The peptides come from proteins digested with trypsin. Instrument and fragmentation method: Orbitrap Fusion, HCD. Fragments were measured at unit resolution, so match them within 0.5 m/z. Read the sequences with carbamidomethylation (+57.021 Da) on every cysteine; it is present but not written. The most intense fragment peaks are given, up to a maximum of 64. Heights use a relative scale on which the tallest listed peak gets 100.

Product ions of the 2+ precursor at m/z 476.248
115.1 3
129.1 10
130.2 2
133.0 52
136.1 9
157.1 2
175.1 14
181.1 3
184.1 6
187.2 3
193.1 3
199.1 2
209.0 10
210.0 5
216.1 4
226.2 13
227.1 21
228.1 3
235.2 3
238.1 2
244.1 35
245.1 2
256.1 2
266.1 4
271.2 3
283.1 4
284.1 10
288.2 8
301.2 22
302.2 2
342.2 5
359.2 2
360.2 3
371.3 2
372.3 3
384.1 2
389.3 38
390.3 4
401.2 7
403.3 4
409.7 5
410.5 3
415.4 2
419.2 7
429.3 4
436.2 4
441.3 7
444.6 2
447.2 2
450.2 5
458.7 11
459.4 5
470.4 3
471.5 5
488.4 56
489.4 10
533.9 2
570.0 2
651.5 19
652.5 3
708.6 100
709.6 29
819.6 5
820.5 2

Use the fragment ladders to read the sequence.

The precursor appears at m/z 476.248 with charge 2+; its neutral mass is 950.481 Da.

The y series goes from the C-terminus, and its starting value is water plus a proton (19.018):
y1 175.1: +156.1 = R
y2 288.2: +113.1 = L/I
y3 389.3: +101.1 = T
y4 488.4: +99.1 = V
y5 651.5: +163.1 = Y
y6 708.6: +57.1 = G
Whole peptide (MH+) minus the last y ion: 242.9 = a gap consistent with D + K/Q, or E + N, or G + W, or R + S

Beginning at a proton (1.007), read the b ions from the N-terminus:
b2 244.1: +243.1 = a gap consistent with D + K/Q, or E + N, or G + W, or R + S
b3 301.2: +57.1 = G

Combined: <gap 243.1>GYVTLR. These steps give only the mass of each gap. Leu and Ile weigh the same, so both are written L.

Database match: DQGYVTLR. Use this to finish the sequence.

DQ accounts for the 243.1 gap (calc. 243.086).
Total: 950.482 Da calculated, 950.481 Da from the precursor.

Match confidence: confident
Fragment assignments: 708.6 (y6), 488.4 (y4), 389.3 (y3), 244.1 (b2), 709.6 (y6 iso1), 301.2 (b3), 227.1 (b2-NH3), 651.5 (y5), 175.1 (y1), 226.2 (b2-H2O), 489.4 (y4 iso1), 284.1 (b3-NH3), 136.1 (Imm-Y), 288.2 (y2), 283.1 (b3-H2O), 436.2 (a4), 216.1 (a2), 390.3 (y3 iso1), 470.4 (y4-H2O), 372.3 (y3-NH3), 652.5 (y5 iso1), 271.2 (y2-NH3), 447.2 (b4-NH3), 371.3 (y3-H2O)